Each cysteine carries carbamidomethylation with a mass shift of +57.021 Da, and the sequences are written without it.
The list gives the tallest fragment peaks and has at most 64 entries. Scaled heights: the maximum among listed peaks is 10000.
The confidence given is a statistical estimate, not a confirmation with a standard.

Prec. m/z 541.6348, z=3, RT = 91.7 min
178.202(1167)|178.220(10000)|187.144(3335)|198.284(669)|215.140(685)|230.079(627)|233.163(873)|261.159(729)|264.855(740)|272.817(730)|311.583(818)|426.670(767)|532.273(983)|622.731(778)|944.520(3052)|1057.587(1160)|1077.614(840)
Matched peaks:
- y4, 532.273
- y7, 944.520
- y8, 1057.587
- b2, 215.140
- a2, 187.144
Proposed sequence: TLFGFLGK(gg)IDELR
Chance of being right: 90%
Not ruled out: -
Mods: a diglycine remnant of ubiquitin on K8 | Elemental formula: C75H119N19O21 | Theoretical neutral mass: 1621.8828 Da | Error: -0.1 ppm | Matched intensity: 33% | Bonds covered: 4 of 12 | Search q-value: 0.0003 | Organism: Homo sapiens

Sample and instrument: Taxonomy: Homo sapiens. Recorded for this sample: strain: HEK293T; material: cells; genotype: mysterin RING finger mutant (H4014N) overexpression; extract: K-ε-GG ubiquitin remnant peptide enrichment. Proteins were proteolysed with trypsin. Setup: Orbitrap Fusion Lumos, HCD.